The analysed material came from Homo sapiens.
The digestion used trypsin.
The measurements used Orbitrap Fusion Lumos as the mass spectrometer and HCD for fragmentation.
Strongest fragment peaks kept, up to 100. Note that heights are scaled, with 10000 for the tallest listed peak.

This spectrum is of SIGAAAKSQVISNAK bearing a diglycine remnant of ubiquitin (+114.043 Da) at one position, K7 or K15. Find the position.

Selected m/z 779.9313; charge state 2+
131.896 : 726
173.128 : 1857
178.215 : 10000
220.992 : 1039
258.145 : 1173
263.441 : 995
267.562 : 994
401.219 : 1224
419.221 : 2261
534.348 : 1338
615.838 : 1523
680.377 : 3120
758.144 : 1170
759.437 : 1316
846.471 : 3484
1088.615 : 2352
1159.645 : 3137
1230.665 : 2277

The modification lies on K7, hence SIGAAAK(+114.04)SQVISNAK. Compatible with y4 at 419.221, y7 at 759.437 and y8 at 846.471: K7. Not compatible: K15.

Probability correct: 99%
Fragment matches: a2 (173.128), b3 (258.145), y4-H2O (401.219), y4 (419.221), y11++ (615.838), y7 (759.437), y8 (846.471), y9 (1088.615), y10 (1159.645), y11 (1230.665)